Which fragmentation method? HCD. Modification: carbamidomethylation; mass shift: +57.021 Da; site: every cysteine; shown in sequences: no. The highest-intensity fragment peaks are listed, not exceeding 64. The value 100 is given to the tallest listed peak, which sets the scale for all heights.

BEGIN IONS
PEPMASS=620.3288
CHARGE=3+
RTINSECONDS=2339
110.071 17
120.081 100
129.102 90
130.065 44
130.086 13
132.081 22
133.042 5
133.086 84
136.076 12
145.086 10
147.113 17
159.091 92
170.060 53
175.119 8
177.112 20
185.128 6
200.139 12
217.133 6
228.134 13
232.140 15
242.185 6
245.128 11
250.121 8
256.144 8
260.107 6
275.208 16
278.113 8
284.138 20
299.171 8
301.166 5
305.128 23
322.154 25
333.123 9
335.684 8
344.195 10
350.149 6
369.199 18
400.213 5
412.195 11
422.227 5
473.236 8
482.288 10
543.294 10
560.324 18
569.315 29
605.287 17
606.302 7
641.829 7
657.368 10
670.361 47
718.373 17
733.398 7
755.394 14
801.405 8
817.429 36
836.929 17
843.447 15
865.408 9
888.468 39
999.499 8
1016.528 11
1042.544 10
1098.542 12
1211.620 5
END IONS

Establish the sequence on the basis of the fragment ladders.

The precursor m/z of 620.3288 at charge 3+ translates to a neutral mass of 1857.965 Da.

y series, reading in from the C-terminus, initial value water plus a proton (19.018):
y1 175.119: +156.101 = R
y2 232.140: +57.021 = G
y3 369.199: +137.059 = H
y4 482.288: +113.089 = L/I
y5 569.315: +87.027 = S
y6 670.361: +101.046 = T
y7 817.429: +147.068 = F
y8 888.468: +71.039 = A
y9 1016.528: +128.060 = Q
Remainder from the last y ion to MH+: 842.44 = residues not identified by this step

b ladder, read from the N-terminal end, beginning with a proton (1.007):
b2 242.185: +241.178 = perhaps K + L/I (order unknown)
b? 560.324: +318.139 = residues not identified by this step
b? 657.368: +97.044 = P
b? 843.447: +186.079 = W
b? 1042.544: +199.097 = perhaps A + Q (order unknown)

Reading, N- to C-terminus: {241.178}{318.139}PWQAFTSLHGR (unresolved stretches are given as masses). Mass does not tell L from I, so L stands for either.

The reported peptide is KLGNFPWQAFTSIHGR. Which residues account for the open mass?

241.178 = KL (calculated 241.179)
318.139 = GNF (calculated 318.133)
The peptide's calculated mass is 1857.964 Da.

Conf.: 99%
Annotated peaks: 175.119: y1; 232.140: y2; 369.199: y3; 482.288: y4; 569.315: y5; 670.361: y6; 335.684: y6++; 817.429: y7; 888.468: y8; 1016.528: y9; 242.185: b2; 560.324: b5; 657.368: b6; 843.447: b7; 422.227: b7++; 1042.544: b9; 400.213: y7-H2O++; 999.499: y9-NH3; 543.294: b5-NH3; 217.133: int. FP-CO; 245.128: int. FP; 256.144: int. PW-CO; 284.138: int. PW; 412.195: int. PWQ; 110.071: immonium H; 120.081: immonium F; 159.091: immonium W